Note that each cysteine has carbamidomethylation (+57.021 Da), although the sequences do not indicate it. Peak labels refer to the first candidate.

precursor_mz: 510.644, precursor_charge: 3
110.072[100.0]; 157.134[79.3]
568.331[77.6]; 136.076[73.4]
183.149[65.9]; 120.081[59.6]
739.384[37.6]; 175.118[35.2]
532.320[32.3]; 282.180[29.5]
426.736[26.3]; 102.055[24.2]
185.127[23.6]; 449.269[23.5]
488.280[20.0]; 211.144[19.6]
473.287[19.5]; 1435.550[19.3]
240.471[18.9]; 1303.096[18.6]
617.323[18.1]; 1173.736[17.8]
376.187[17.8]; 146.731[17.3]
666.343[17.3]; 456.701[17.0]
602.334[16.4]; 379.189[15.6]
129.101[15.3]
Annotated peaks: 110.07 -> imm. H | 157.13 -> a2 | 568.33 -> y11^2+ | 183.15 -> int. LP-28 | 739.38 -> y7 | 175.12 -> y1 | 282.18 -> b3 | 426.74 -> y8^2+ | 102.06 -> imm. E | 185.13 -> b2 | 449.27 -> y13^3+ | 211.14 -> int. LP | 473.29 -> y5
Call: ALPLALVLHELGAGR
Confidence: very high
Modified residues: none; Formula: C70H120N20O18; Monoisotopic mass: 1528.9089 Da; Explained intensity: 59%; Cleavages seen: 7 of 14; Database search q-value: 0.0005; Protein: Thymidine phosphorylase (TYMP, P19971); Protein positions: 394-408; Taxon: Homo sapiens; Order not fixed by the main ion series: A1-L2, A5-V7, H9-E10, L11-G14

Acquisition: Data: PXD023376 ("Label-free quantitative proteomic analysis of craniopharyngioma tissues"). The sample analysed here came from Homo sapiens. Sample conditions: material: tumor tissue; clinical group: adamantinomatous craniopharyngioma. Digestion of the proteins employed trypsin. Mass spectrometer: Q Exactive Plus. Fragmentation method: HCD.